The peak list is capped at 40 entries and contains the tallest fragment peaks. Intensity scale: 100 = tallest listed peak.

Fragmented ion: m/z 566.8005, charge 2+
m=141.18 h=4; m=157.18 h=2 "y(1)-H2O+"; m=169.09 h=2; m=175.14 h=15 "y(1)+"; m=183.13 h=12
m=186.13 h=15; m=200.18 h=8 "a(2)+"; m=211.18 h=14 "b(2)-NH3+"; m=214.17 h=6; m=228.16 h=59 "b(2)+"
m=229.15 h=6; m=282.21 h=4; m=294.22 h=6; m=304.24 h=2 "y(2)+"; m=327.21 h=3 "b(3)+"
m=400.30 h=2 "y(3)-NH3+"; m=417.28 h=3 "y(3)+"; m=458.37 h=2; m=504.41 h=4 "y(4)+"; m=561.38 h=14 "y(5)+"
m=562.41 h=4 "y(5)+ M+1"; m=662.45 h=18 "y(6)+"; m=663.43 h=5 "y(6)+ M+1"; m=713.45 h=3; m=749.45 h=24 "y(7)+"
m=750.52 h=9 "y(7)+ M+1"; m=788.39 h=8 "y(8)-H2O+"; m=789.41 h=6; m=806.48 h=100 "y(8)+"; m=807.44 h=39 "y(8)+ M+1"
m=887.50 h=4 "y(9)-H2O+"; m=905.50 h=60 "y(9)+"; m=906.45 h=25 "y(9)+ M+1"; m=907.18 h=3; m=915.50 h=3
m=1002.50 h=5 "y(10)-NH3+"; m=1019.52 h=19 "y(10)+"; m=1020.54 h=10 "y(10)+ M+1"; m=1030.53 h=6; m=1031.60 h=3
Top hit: INVGSTGSIER
Certainty: 99%
Molecular formula: C46H81N15O18; Calculated monoisotopic mass: 1131.5884 Da; Mass error: -1.7 ppm; Share of listed intensity explained: 85%; Bond coverage: 10 of 10; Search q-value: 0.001; Observed mass: 1131.586 Da

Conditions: Proteins were subjected to digestion with trypsin. The fragmentation method was HCD, and the measurements were made on Orbitrap Fusion. Fragments were measured at unit resolution, so match them within 0.5 m/z.